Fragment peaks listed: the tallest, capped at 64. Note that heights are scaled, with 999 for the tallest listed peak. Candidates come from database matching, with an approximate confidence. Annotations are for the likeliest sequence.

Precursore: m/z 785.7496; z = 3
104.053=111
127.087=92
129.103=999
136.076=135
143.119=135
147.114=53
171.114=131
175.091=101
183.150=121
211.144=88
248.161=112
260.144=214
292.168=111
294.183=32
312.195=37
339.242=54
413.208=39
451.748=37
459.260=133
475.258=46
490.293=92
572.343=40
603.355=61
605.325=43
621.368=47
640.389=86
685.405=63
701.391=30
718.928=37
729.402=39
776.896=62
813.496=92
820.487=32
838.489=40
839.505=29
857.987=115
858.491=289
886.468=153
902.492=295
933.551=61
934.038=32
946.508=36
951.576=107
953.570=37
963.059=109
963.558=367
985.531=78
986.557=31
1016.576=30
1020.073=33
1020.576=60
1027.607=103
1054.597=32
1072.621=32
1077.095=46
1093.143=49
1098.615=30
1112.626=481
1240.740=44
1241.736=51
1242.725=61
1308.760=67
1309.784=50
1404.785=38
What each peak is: 104.053 [immonium M], 129.103 [y1-18], 147.114 [y1], 175.091 [a2], 459.260 [y5], 572.343 [y6], 701.391 [y7], 718.928 [y14^2], 886.468 [y9], 963.059 [y18^2], 985.531 [y10], 1020.073 [y20^2], 1020.576 [y20^2 M+1], 1077.095 [y21^2], 1098.615 [y11], 1308.760 [y13]
Candidate: AMNGGM[Oxidation]ELVKPLLVGQELPSAGK
Reliability: highly likely
Modified residues: oxidation on M6
Elemental formula: C102H175N27O32S2
Theoretical neutral mass: 2354.2338 Da
Precursor mass error: -2.9 ppm
Matched intensity: 32%
Bonds covered: 12 of 22
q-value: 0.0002
Order not shown by the fragments: A1-M2, M6-V9, P11-L12, G15-Q16, P19-G22
Looks chimeric with: AVMKPIPTLYKPLPTVDLETK, charge 3, m/z 785.46; its peaks: 171.114 [b2], 248.161 [y2], 490.293 [y4], 640.389 [b6], 838.489 [b8], 902.492 [y8], 951.576 [b9], 1112.626 [y10]

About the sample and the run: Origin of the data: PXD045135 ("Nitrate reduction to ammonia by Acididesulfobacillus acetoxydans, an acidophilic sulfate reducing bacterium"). Sample source (organism): Acididesulfobacillus acetoxydans. Sample conditions: strain: DSM 29876; material: cells; medium: anoxic basal medium with glycerol and yeast extract; time: mid-exponential phase; treatment: sulfate as electron acceptor (20 mM sulfate). Protease for the digest: trypsin. The fragmentation method was HCD, and the measurements were made on Orbitrap Exploris 480.